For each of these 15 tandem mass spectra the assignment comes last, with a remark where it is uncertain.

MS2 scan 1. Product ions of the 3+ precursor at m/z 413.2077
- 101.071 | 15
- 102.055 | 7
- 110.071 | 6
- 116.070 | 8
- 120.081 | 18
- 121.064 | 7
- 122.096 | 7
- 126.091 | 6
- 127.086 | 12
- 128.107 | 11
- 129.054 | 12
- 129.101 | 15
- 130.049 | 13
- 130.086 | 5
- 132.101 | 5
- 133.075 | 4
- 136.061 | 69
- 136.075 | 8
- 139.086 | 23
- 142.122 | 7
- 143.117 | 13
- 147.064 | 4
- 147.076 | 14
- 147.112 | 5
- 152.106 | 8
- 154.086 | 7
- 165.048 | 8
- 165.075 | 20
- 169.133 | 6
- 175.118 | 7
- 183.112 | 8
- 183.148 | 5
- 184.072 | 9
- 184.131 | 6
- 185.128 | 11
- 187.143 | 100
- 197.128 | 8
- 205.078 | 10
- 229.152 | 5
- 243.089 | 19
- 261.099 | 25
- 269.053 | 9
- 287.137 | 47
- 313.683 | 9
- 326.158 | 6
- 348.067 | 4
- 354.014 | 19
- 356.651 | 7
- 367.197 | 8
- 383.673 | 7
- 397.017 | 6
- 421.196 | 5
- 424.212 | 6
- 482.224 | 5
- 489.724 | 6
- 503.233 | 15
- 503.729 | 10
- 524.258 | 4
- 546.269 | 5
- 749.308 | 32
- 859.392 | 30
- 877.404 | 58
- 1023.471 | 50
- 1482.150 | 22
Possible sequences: no peptide assigned
Neutral mass: 1236.601 Da

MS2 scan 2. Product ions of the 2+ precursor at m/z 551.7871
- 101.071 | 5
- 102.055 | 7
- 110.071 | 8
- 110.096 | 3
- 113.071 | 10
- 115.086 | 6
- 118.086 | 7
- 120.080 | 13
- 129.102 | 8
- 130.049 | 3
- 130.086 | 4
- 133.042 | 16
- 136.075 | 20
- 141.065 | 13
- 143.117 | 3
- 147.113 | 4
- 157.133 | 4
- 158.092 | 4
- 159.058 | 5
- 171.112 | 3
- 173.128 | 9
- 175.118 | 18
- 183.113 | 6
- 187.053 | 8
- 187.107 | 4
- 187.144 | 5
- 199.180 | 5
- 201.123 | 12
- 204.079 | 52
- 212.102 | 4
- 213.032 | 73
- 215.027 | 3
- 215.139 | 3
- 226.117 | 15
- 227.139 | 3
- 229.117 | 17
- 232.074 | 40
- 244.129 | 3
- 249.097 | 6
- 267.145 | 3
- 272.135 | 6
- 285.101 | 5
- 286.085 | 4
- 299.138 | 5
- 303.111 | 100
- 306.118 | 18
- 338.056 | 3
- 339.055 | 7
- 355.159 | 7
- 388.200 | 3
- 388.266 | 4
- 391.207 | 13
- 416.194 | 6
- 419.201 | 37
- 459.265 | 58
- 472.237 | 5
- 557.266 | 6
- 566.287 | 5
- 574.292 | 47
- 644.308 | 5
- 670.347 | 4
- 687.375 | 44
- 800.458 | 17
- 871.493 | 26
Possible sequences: {"C[+57.0215]AALIN[+0.9840]GLNR": "very high"}
Matched intensity: 57%
Neutral mass: 1101.560 Da
Identified fragments: 303.111 b3, 459.265 y4, 204.079 a2, 574.292 y5, 687.375 y6, 232.074 b2, 871.493 y8, 175.118 y1, 800.458 y7, 229.117 IN[+0.9840] internal, 133.042 a1, 201.123 IN[+0.9840]-28 internal, 557.266 y5-17, 272.135 y2-17, 416.194 b4, 285.101 b3-18, 644.308 b6, 670.347 y6-17, 158.092 y1-17, 388.200 a4, 143.117 GL-28 internal, 171.112 GL internal

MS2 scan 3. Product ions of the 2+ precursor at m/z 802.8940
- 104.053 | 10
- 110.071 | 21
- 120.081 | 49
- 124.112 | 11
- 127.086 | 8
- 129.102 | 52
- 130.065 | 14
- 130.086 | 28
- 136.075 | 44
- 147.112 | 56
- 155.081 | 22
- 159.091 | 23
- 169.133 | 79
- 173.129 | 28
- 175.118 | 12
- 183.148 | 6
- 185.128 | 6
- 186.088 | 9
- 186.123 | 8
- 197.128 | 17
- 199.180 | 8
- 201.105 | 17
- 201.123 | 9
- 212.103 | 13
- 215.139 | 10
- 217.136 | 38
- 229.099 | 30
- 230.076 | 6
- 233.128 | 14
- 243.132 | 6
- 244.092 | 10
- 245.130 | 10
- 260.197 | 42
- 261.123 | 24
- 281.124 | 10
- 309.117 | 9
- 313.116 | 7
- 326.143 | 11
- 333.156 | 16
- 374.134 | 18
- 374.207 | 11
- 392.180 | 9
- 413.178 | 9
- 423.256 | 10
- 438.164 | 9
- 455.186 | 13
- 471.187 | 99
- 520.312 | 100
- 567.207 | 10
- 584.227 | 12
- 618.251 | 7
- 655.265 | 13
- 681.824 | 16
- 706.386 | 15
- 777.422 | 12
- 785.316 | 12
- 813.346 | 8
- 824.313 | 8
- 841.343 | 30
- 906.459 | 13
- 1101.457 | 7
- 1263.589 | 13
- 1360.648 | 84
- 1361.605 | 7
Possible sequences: {"LMPGGNEEAWPYIK": "very high"}
Matched intensity: 46%
Neutral mass: 1603.773 Da
Cleavage: one end was not made by the enzyme
Identified fragments: 520.312 y4, 1360.648 y12, 147.112 y1, 129.102 y1-18, 136.075 imm(Y), 260.197 y2, 217.136 a2, 130.086 y1-17, 159.091 imm(W), 706.386 y5, 212.103 PGG internal, 906.459 y7, 455.186 PGGNE internal, 1263.589 y11, 777.422 y6, 584.227 PGGNEE internal, 326.143 PGGN internal, 374.207 PYI internal, 423.256 y3, 104.053 imm(M), 245.130 b2

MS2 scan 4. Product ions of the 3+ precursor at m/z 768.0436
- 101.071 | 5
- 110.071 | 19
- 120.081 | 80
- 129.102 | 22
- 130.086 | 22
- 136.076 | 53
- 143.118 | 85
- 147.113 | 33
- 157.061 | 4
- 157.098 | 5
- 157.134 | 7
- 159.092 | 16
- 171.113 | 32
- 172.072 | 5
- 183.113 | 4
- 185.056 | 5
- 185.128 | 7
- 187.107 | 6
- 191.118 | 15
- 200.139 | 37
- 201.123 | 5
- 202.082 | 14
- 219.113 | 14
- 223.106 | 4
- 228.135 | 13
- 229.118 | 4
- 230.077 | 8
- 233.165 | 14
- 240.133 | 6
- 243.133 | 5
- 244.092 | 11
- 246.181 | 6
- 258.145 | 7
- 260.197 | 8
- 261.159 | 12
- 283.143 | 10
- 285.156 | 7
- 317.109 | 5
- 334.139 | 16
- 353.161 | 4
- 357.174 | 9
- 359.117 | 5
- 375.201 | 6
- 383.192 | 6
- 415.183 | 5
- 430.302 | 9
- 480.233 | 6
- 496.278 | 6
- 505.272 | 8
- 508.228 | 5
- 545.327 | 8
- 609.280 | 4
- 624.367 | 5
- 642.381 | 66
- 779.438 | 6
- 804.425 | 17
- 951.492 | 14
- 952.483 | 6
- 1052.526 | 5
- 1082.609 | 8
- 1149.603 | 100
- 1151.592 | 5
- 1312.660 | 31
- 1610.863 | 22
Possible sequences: {"GLSNDNELFYPSWHPN[+0.9840]GLIK": "very high"}
Matched intensity: 71%
Neutral mass: 2301.109 Da
Identified fragments: 1149.603 y10, 143.118 a2, 120.081 imm(F), 642.381 y6, 136.076 imm(Y), 147.113 y1, 171.113 b2, 1312.660 y11, 130.086 y1-17, 129.102 y1-18, 110.071 imm(H), 159.092 imm(W), 233.165 LF-28 internal, 202.082 SN internal, 261.159 LF internal, 244.092 NE internal, 430.302 y4, 357.174 NEL internal, 230.077 ND internal, 260.197 y2, 545.327 y5, 258.145 b3, 383.192 PN[+0.9840]GL internal, 240.133 b3-18, 496.278 PN[+0.9840]GLI internal, 779.438 y7, 359.117 DNE internal, 508.228 PSWH internal, 201.123 LS internal, 317.109 SND internal, 243.133 EL internal, 183.113 LS-18 internal

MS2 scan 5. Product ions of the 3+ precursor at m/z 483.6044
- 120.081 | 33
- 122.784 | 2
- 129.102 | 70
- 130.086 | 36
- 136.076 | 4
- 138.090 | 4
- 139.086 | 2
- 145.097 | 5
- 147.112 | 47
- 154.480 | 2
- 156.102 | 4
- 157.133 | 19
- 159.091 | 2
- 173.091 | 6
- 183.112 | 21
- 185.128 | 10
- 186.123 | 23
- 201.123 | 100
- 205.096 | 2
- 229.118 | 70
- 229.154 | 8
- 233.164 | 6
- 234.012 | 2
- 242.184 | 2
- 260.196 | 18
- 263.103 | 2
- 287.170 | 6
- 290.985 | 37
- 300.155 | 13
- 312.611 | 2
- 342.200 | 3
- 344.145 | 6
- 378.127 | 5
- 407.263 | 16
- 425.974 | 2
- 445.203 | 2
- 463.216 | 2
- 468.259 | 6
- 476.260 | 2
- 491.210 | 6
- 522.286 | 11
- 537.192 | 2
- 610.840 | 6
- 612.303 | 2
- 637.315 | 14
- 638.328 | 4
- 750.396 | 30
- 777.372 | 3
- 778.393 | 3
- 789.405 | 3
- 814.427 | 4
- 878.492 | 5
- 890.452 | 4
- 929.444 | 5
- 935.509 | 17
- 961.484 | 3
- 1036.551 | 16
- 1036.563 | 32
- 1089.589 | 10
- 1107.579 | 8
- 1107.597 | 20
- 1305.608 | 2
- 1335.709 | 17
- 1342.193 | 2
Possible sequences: {"IN[+0.9840]LASGKIEDFLK": "very high"}
Matched intensity: 67%
Neutral mass: 1447.791 Da
Identified fragments: 201.123 a2, 229.118 b2, 129.102 y1-18, 147.112 y1, 130.086 y1-17, 120.081 imm(F), 1036.563 y9, 186.123 GK internal, 1107.597 y10, 157.133 LA-28 internal, 260.196 y2, 1335.709 y12, 407.263 y3, 300.155 N[+0.9840]LA internal, 522.286 y4, 1089.589 y10-18, 185.128 LA internal, 610.840 y11^2, 342.200 b3, 263.103 DF internal, 242.184 y2-18

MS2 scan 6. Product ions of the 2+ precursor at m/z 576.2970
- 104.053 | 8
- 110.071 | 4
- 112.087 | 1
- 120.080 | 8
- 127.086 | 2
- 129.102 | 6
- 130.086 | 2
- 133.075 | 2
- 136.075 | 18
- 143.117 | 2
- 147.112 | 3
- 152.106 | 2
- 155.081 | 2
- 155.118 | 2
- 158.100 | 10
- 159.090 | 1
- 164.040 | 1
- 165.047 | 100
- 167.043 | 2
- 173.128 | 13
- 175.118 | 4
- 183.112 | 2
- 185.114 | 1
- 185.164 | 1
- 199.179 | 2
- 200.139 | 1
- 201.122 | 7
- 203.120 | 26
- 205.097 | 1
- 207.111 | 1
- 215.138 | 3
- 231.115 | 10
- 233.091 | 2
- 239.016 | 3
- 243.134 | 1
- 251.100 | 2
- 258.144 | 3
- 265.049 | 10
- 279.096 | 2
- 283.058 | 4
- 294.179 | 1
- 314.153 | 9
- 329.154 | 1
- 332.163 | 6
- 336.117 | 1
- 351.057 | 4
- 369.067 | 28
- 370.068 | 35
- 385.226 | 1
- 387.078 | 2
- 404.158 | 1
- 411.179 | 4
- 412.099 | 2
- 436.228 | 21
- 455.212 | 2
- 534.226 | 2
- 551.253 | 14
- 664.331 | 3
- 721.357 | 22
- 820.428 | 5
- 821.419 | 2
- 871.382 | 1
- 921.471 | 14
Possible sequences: {"MVTVGIN[+0.9840]GFGR": "very high"}
Matched intensity: 34%
Neutral mass: 1150.579 Da
Identified fragments: 203.120 a2, 721.357 y7, 436.228 y4, 551.253 y5, 921.471 y9, 231.115 b2, 314.153 b3-18, 104.053 imm(M), 120.080 imm(F), 332.163 b3, 820.428 y8, 175.118 y1, 258.144 TVG internal, 664.331 y6, 534.226 y5-17, 112.087 imm(R-17)

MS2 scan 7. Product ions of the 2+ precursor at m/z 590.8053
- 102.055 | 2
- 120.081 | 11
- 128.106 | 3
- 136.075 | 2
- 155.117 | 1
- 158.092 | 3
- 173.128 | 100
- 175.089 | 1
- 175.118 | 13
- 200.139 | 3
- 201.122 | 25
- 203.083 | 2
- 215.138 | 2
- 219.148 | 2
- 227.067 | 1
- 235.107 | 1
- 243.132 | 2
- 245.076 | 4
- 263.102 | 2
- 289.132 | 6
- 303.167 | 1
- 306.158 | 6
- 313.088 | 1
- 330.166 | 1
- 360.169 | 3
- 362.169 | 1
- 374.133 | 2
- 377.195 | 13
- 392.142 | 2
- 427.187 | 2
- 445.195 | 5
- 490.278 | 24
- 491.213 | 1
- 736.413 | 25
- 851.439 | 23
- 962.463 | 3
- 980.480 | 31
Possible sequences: no reliable match
Neutral mass: 1179.596 Da

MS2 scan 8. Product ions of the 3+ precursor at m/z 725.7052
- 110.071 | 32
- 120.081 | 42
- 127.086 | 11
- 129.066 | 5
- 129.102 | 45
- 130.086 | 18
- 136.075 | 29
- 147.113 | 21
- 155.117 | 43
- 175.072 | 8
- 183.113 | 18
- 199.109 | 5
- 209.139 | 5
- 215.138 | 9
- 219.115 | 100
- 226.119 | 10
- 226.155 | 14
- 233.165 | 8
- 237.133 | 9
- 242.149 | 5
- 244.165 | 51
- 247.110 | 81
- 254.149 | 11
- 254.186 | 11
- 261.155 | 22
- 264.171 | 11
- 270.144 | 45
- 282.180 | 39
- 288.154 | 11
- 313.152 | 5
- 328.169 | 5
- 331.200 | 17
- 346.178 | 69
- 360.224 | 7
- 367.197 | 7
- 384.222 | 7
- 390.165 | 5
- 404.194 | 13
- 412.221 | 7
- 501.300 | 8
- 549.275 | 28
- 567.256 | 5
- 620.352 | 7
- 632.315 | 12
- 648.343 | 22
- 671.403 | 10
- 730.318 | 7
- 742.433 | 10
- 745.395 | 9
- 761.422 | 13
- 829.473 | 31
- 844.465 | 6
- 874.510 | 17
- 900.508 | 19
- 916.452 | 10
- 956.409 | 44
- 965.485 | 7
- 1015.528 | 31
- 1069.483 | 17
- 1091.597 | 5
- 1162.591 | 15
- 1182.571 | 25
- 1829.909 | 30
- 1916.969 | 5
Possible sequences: {"MVVPSAGVHIILPEYYC[+57.0215]PK as its M+2 isotope": "high"}
Matched intensity: 31%
Neutral mass: 2174.094 Da (M+2 peak)
Identified fragments: 244.165 y2, 129.102 y1-18, 956.409 y7, 110.071 imm(H), 136.075 imm(Y), 549.275 PSAGVH internal, 1182.571 y9, 648.343 y10^2, 147.113 y1, 130.086 y1-17, 1069.483 y8, 226.155 y2-18, 404.194 y3, 965.485 b17^2, 730.318 y5, 390.165 PEY internal, 313.152 PSAG internal, 567.256 y4

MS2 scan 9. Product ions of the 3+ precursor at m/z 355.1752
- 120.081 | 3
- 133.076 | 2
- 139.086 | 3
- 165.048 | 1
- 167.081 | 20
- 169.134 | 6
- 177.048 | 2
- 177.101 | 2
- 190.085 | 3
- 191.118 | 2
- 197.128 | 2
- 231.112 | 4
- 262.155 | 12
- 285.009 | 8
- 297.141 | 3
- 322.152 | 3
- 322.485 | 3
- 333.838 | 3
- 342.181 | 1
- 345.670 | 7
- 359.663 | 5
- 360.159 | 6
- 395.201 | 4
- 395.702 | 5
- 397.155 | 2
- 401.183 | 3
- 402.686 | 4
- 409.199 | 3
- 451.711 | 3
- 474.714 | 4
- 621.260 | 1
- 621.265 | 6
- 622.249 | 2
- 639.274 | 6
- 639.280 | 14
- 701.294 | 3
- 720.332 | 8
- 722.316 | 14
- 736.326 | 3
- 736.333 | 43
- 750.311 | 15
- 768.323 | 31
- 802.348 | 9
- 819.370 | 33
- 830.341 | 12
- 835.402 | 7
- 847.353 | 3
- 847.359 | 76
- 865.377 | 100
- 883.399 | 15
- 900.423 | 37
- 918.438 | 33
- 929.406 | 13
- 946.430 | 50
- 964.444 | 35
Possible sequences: not identified
Neutral mass: 1062.504 Da

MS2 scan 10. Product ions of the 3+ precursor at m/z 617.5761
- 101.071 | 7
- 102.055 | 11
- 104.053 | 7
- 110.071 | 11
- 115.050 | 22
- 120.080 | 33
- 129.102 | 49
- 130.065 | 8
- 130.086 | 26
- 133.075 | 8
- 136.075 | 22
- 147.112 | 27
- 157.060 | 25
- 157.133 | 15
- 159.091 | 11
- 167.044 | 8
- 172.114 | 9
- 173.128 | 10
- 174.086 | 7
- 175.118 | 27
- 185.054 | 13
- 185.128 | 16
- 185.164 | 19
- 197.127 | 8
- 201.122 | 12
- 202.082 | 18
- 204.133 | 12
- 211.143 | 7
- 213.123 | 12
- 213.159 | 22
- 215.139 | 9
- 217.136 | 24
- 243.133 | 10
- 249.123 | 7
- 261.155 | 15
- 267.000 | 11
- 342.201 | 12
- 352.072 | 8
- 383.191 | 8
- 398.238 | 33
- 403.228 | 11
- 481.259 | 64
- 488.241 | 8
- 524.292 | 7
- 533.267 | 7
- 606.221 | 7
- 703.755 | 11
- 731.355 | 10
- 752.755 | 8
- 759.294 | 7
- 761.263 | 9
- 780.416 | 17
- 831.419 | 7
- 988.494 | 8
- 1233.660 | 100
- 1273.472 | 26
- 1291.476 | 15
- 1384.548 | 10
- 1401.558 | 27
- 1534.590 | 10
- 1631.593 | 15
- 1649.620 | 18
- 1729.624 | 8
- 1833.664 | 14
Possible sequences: {"SNDDEQYIWESNAGGK with a calcium ion in place of two protons (+37.947 Da); the site is not settled": "low"}
Neutral mass: 1849.706 Da
Identified fragments: 129.102 y1-18, 1401.558 y12-18, 147.112 y1, 130.086 y1-17, 136.075 imm(Y), 1649.620 y14, 202.082 b2, 261.155 y3, 185.054 b2-17, 204.133 y2, 159.091 imm(W), 102.055 imm(E), 1534.590 y13, 533.267 y6, 101.071 imm(Q), 759.294 y13-17^2, 174.086 a2

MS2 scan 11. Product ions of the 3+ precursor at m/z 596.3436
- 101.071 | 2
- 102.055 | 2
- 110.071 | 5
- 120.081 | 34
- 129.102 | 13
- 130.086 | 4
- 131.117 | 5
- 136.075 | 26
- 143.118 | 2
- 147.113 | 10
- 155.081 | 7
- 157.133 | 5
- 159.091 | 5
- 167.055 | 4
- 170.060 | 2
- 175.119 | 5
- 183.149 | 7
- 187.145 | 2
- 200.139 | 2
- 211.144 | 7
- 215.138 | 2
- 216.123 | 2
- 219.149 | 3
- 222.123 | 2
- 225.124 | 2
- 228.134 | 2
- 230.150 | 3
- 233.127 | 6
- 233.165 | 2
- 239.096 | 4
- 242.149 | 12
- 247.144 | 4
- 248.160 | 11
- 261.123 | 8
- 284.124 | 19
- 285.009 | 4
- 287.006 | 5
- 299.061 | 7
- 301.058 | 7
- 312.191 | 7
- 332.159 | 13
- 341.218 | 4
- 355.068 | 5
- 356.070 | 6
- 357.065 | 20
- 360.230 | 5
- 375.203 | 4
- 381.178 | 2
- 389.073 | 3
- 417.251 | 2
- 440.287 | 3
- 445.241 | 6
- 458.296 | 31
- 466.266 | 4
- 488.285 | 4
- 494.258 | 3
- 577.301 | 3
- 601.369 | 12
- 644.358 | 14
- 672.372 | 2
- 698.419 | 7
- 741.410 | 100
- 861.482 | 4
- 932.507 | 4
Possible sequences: {"VGALAVAFGGNQRRLEK as its M+1 isotope": "very low", "VGAIVNAKILSADQTASK as its M+1 isotope": "very low"}
Neutral mass: 1786.009 Da (M+1 peak)
Identified fragments, taking the likeliest candidate: 120.081 imm(F), 129.102 a2, 147.113 y1, 341.218 b4, 130.086 y1-17, 228.134 b3, 101.071 imm(Q), 102.055 imm(E), 200.139 a3

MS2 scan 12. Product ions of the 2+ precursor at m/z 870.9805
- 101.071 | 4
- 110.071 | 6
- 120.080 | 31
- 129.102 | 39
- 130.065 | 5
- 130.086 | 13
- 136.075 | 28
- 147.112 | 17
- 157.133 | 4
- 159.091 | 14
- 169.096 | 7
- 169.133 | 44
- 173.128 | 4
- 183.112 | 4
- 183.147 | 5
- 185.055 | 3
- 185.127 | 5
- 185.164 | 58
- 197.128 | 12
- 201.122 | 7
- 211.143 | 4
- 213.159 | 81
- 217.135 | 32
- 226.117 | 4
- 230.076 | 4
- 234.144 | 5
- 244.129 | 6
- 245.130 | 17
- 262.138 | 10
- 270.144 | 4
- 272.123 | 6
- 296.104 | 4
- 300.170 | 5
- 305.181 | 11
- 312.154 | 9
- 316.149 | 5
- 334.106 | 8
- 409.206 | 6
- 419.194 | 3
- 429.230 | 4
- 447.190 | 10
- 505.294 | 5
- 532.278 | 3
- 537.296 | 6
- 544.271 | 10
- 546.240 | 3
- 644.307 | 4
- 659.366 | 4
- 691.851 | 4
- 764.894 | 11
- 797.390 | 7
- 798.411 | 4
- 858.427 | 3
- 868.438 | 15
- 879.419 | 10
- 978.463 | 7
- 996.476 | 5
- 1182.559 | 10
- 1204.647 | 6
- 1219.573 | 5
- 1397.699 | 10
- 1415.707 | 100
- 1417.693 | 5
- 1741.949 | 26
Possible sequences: {"IVLPVDFVIADKFDK + a sodium ion in place of a proton (+21.982 Da) (site open)": "high"}
Neutral mass: 1739.946 Da
Identified fragments: 1415.707 y12, 213.159 b2, 185.164 a2, 169.133 PV-28 internal, 129.102 y1-18, 120.080 imm(F), 147.112 y1, 130.086 y1-17, 197.128 PV internal, 764.894 y13^2, 544.271 y9-17^2, 1397.699 y12-18, 262.138 y2, 312.154 PVD internal, 409.206 y3, 537.296 y4, 1204.647 b11, 244.129 y2-18, 1219.573 y10, 183.147 LP-28 internal, 185.127 IA internal, 157.133 IA-28 internal, 211.143 LP internal, 858.427 y7

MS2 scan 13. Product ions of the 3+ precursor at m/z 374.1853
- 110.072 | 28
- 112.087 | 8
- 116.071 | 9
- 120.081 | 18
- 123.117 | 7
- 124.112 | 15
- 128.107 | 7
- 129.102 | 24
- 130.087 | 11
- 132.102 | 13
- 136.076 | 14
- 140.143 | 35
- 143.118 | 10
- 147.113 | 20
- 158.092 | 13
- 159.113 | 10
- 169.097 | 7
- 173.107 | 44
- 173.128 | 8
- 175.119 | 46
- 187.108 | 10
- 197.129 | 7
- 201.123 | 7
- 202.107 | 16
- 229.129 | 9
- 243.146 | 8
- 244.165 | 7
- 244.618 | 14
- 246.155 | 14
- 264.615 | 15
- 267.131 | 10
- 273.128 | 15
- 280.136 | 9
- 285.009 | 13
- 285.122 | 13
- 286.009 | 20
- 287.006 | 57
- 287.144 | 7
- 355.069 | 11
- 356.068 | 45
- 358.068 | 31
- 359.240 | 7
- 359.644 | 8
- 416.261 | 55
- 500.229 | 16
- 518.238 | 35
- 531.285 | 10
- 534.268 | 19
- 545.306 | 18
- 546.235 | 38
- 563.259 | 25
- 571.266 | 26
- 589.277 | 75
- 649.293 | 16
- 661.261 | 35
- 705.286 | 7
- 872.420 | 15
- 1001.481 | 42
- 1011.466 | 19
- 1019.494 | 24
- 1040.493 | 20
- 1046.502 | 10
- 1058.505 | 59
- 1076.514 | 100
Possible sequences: {"TSLIHDGLAR with a calcium ion in place of two protons (+37.947 Da); the site is not settled": "high"}
Neutral mass: 1119.534 Da
Identified fragments: 416.261 y4, 175.119 y1, 1001.481 y9-18, 110.072 imm(H), 1019.494 y9, 246.155 y2, 285.122 y5^2, 158.092 y1-17, 229.129 y2-17, 112.087 imm(R-17), 359.240 y3, 705.286 b6

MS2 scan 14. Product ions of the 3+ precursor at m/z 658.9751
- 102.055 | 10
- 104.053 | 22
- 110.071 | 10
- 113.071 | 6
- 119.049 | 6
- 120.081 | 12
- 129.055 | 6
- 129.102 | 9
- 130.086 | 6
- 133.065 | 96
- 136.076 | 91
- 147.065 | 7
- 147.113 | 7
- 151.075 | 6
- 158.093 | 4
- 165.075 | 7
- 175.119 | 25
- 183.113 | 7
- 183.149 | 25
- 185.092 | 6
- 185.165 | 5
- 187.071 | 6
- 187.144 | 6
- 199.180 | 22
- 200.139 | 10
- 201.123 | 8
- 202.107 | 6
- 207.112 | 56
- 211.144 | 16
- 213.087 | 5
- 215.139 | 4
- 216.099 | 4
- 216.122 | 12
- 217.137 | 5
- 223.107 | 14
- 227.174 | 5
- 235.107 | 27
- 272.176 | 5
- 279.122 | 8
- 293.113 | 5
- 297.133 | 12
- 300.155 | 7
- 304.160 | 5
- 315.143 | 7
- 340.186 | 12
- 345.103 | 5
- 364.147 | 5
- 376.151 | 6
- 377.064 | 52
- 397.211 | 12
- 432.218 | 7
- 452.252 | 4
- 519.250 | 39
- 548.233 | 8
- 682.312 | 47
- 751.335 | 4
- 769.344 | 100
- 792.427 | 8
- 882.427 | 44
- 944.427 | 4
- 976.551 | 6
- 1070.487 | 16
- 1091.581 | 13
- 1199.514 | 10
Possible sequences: {"AYETTPLEGMLSYSQQ[+0.9840]R": "high", "AYETTPLEGMLSYSQ[+0.9840]QR": "very low"}
Matched intensity: 58%
Neutral mass: 1973.903 Da
Identified fragments, taking the likeliest candidate: 769.344 y6, 136.076 imm(Y), 207.112 a2, 682.312 y5, 882.427 y7, 519.250 y4, 235.107 b2, 183.149 PL-28 internal, 175.119 y1, 104.053 imm(M), 211.144 PL internal, 1070.487 y9, 340.186 PLE internal, 102.055 imm(E), 548.233 b5-18, 201.123 LS internal, 183.113 LS-18 internal, 300.155 TTP internal, 432.218 y3, 187.071 EG internal, 293.113 YE internal, 364.147 b3, 304.160 y2, 158.093 y1-17, 944.427 b9-18, 751.335 y6-18

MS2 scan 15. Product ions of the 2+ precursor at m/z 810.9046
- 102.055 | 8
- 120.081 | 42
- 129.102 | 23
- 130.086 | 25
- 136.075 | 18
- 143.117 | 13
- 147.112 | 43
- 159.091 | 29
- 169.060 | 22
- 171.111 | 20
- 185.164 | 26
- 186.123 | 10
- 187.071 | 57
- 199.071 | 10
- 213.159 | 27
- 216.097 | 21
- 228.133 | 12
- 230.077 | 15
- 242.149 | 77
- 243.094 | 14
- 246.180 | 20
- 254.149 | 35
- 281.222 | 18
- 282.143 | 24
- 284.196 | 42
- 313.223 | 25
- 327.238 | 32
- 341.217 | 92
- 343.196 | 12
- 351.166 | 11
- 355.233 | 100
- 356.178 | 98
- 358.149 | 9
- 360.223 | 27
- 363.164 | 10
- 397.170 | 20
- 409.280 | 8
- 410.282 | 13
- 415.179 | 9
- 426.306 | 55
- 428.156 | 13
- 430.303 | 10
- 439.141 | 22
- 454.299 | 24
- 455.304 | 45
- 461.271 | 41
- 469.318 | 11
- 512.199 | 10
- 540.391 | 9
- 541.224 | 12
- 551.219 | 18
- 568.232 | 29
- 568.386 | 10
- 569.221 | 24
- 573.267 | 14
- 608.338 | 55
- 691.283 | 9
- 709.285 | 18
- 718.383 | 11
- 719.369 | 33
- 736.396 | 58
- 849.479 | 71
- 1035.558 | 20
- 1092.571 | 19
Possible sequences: {"Q[+0.9840]GIDNGWIQFTNVK": "high"}
Matched intensity: 51%
Neutral mass: 1619.795 Da
Identified fragments: 242.149 IQ internal, 849.479 y7, 736.396 y6, 187.071 b2, 608.338 y5, 147.112 y1, 120.081 imm(F), 461.271 y4, 719.369 y6-17, 568.232 b6-18, 159.091 imm(W), 360.223 y3, 130.086 y1-17, 282.143 b3-18, 569.221 b6-17, 129.102 y1-18, 169.060 b2-18, 216.097 TN internal, 1035.558 y8, 171.111 GI internal, 246.180 y2, 397.170 b4-18, 1092.571 y9, 230.077 DN internal, 143.117 GI-28 internal, 343.196 y3-17, 718.383 y6-18, 363.164 FTN internal, 512.199 b5-17, 415.179 b4, 358.149 NGW internal, 102.055 a1

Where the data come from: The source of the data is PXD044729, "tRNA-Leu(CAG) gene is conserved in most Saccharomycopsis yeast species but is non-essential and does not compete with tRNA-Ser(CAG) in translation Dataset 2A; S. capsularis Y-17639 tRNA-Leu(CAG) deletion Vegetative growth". Species: Saccharomycopsis capsularis. The proteins were cleaved with trypsin. The measurements were made on Q Exactive. These are deconvoluted peaks, so an ion of higher charge, the precursor included, can appear at its 1+ m/z.